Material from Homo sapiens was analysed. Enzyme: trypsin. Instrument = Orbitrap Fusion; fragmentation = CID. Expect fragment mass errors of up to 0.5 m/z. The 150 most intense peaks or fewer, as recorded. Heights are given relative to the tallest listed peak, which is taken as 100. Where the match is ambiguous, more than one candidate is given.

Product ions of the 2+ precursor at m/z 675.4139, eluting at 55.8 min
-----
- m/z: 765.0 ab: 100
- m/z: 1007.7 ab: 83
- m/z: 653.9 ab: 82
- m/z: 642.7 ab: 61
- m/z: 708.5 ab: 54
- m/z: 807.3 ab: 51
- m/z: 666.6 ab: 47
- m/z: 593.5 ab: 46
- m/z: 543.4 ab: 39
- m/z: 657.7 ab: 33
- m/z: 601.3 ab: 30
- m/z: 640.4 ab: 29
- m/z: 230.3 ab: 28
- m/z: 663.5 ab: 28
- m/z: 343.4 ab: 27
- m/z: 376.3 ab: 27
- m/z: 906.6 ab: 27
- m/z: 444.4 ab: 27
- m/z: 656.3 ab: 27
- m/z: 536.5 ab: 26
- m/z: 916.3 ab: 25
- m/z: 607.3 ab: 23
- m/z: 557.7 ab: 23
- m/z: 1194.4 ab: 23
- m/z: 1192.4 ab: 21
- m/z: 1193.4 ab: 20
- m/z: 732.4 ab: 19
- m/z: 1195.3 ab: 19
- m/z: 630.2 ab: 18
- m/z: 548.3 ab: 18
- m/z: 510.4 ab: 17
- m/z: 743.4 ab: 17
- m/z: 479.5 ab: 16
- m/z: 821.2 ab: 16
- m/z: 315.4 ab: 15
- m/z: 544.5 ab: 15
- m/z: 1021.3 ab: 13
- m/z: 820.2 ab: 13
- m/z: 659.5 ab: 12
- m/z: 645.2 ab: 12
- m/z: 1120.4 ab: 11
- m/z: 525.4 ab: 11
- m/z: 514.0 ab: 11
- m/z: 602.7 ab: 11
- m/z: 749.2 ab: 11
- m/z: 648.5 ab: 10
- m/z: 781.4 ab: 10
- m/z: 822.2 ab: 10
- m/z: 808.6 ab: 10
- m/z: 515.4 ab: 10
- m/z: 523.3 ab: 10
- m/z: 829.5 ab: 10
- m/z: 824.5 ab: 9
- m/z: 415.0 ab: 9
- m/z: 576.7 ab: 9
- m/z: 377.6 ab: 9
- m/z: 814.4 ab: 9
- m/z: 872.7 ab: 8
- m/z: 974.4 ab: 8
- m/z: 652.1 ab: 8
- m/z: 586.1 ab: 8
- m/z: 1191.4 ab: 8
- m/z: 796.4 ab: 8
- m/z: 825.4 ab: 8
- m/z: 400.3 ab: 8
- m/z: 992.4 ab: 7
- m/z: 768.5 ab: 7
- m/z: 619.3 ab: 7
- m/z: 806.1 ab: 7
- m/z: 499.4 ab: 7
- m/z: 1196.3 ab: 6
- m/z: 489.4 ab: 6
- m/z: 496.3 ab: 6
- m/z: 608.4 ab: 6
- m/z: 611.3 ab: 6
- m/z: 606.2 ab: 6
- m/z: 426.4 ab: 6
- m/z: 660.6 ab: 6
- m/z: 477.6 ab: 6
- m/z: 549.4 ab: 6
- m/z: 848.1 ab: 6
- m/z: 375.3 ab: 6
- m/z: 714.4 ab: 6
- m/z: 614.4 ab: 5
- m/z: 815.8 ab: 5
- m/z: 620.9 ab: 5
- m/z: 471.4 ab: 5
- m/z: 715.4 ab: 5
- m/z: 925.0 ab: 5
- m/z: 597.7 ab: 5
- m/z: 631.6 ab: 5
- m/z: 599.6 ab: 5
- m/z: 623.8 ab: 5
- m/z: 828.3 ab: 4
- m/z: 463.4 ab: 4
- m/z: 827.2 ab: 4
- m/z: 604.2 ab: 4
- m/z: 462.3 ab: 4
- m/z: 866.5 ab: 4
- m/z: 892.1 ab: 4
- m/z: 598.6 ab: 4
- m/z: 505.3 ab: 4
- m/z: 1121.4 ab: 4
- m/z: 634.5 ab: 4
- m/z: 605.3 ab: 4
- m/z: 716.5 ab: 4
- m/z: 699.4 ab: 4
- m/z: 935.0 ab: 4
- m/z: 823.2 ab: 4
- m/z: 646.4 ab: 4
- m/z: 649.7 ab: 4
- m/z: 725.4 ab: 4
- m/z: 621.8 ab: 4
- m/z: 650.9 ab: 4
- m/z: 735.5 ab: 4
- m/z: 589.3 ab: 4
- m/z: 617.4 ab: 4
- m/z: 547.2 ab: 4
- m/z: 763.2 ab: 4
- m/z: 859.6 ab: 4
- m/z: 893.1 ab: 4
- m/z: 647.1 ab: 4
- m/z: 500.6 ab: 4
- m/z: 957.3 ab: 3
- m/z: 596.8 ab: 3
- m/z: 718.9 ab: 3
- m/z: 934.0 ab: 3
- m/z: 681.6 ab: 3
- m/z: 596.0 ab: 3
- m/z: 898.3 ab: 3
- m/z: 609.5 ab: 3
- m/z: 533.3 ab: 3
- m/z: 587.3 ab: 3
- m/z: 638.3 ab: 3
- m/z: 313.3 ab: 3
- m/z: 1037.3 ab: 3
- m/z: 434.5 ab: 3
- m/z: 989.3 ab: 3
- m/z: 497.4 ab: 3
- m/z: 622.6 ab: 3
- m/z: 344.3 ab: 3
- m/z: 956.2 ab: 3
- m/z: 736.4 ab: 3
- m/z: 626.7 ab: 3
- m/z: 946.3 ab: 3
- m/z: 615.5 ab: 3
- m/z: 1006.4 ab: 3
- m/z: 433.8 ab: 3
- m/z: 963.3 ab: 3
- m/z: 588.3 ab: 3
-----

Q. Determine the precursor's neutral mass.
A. (m/z − 1.00728) × 2 = 1348.813 Da.

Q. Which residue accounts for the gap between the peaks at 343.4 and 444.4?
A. The observed gap, 101.0, agrees with the residue mass of threonine (T), 101.0.

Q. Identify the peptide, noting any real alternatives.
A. [TMT6plex]-ITVVTAC[Carbamidomethyl]K[TMT6plex] (0.99)

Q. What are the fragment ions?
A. 376.3 y1 | 536.5 y2 | 607.3 y3 | 708.5 y4 | 906.6 y6 | 1007.7 y7 | 343.4 b1 | 444.4 b2 | 543.4 b3 | 426.4 b2-H2O | 525.4 b3-H2O | 315.4 a1 | 515.4 a3 | 666.6 precursor-H2O(2+) | 544.5 b3 M+1 | 608.4 y3 M+1

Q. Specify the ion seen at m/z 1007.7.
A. m/z 1007.7 is labelled y7, which refers to the last 7 residues (TVVTACK), charge 1+.

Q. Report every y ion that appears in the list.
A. y1, y2, y3, y4, y6 and y7.

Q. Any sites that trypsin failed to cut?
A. No missed cleavages.

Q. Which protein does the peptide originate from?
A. Sclerostin domain-containing protein 1 (SOSTDC1, Q6X4U4), residues 157 to 164.